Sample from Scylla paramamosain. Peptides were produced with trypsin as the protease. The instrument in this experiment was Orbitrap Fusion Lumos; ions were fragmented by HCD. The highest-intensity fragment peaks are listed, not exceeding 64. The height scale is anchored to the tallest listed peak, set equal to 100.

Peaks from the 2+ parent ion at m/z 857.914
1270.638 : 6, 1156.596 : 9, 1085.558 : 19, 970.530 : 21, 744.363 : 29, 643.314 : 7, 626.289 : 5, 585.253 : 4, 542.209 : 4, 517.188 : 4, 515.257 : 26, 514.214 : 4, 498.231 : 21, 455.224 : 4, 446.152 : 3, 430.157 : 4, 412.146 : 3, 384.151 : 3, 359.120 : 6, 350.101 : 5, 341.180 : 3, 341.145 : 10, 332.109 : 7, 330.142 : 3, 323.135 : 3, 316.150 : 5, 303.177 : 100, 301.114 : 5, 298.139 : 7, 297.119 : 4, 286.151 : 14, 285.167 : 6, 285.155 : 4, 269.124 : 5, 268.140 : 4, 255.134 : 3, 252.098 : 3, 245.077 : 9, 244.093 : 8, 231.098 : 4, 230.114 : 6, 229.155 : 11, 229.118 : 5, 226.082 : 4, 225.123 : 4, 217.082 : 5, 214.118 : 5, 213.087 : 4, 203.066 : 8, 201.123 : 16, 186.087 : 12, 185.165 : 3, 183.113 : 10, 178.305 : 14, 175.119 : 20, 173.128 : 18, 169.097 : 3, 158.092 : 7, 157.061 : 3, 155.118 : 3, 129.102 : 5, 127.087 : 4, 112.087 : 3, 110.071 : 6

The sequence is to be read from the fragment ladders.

Precursor neutral mass is 1713.813 Da (m/z 857.914, charge state 2+).

In the y series, reading runs from the C-terminus and begins at water plus a proton (19.018):
y1 175.119: +156.101 = R
y2 303.177: +128.058 = Q
y4 515.257: +212.080 = a gap that fits D + P (order open)
y5 643.314: +128.057 = Q
y6 744.363: +101.049 = T
y8 970.530: +226.167 = tentatively L/I + L/I
y9 1085.558: +115.028 = D
y10 1156.596: +71.038 = A
y11 1270.638: +114.042 = N
End of the y ladder to MH+: 444.18 = an unresolved gap

b series, read from the N-terminus, starting from a proton (1.007):
b2 201.123: +200.116 = a gap that fits L/I + S, or T + V (order open)
b3 316.150: +115.027 = D

Given the precursor mass, the b ion at 316.150 and the y ion at 1270.638 break bonds that are 129.04 apart: E

What the steps support is <gap 200.116>DENAD<gap 226.167>TQ<gap 212.080>QR; they leave the rest open.

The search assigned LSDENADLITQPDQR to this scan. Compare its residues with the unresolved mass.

LS accounts for the 200.116 gap (calc. 200.116).
LI accounts for the 226.167 gap (calc. 226.168).
PD accounts for the 212.080 gap (calc. 212.080).
Peptide mass: 1713.817 Da (calculated).

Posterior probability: 0.99
Ions assigned: 112.087 imm. R-17, 158.092 y1-17, 173.128 a2, 175.119 y1, 183.113 b2-18, 186.087 internal NA, 201.123 b2, 203.066 internal SD, 213.087 internal PD, 217.082 internal DE-28, 226.082 internal EN-18, 229.118 internal DL, 230.114 internal TQ, 244.093 internal EN, 245.077 internal DE, 285.167 y2-18, 286.151 y2-17, 298.139 b3-18, 301.114 internal NAD, 303.177 y2, 316.150 b3, 332.109 internal SDE, 341.145 internal QPD, 359.120 internal DEN, 430.157 internal DENA, 446.152 internal SDEN, 498.231 y4-17, 515.257 y4, 542.209 b5-17, 626.289 y5-17, 643.314 y5, 744.363 y6, 970.530 y8, 1085.558 y9, 1156.596 y10, 1270.638 y11